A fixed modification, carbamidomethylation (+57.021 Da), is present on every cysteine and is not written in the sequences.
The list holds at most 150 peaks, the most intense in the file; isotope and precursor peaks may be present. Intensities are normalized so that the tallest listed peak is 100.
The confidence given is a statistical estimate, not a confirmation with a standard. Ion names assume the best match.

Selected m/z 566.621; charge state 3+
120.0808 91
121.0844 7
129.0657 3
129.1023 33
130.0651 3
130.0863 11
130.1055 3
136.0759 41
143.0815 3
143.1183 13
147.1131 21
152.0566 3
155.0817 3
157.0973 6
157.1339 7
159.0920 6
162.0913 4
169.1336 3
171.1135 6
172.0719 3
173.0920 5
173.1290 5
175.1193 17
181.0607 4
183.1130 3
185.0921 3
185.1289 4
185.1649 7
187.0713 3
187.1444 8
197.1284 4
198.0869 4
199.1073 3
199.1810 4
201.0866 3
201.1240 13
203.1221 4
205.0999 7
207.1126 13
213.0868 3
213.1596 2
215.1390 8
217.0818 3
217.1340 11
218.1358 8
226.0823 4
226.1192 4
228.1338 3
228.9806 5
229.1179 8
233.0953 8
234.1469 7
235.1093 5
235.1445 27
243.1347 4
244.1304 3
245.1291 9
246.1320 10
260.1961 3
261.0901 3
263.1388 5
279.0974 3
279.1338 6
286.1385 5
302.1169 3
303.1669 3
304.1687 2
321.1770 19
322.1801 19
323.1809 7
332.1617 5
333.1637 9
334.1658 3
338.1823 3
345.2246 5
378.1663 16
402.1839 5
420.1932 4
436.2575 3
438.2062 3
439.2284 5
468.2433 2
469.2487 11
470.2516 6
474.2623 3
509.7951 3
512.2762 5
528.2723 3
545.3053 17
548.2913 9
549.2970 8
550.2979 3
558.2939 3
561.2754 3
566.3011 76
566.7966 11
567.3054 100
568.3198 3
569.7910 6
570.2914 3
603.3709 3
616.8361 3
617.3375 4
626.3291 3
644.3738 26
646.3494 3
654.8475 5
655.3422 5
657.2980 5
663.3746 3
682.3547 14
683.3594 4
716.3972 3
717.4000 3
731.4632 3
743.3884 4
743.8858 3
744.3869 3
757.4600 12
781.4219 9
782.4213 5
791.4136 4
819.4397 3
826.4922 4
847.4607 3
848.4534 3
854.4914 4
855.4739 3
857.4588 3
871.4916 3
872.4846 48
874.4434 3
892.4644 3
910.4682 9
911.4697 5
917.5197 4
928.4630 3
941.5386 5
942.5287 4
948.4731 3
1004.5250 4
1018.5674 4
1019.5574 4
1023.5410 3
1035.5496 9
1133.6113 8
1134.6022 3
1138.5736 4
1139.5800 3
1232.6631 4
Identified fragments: y1 = 175.1193; y2 = 338.1823; y3 = 439.2284; y5 = 682.3547; y6 = 781.4219; y7 = 910.4682; y8 = 1023.5410; y8²⁺ = 512.2762; y9 = 1138.5736; y9²⁺ = 569.7910; y10²⁺ = 626.3291; y11²⁺ = 654.8475; y5-NH3²⁺ = 333.1637; y7-H2O = 892.4644; y9-NH3²⁺ = 561.2754; y10-H2O²⁺ = 617.3375; b2-NH3 = 226.0823; b6-H2O = 657.2980; internal GLD = 286.1385; imm(F) = 120.0808; imm(Y) = 136.0759; imm(F)+i = 121.0844; y9²⁺+i = 570.2914; y5+i = 683.3594; y6+i = 782.4213; y7+i = 911.4697; y9+i = 1139.5800
Possible sequences: {"QNFGLDLEVDKTYR": "99%"}
Modifications: none | Share of listed intensity explained: 23% | Backbone bonds with an ion: 10 of 13 | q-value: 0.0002 | Measured neutral mass: 1696.841 Da | Order not shown by the fragments: Q1-F3, D10-K11

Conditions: Enzymatic digestion was performed using trypsin. Which instrument and fragmentation? Orbitrap Exploris 480 and HCD.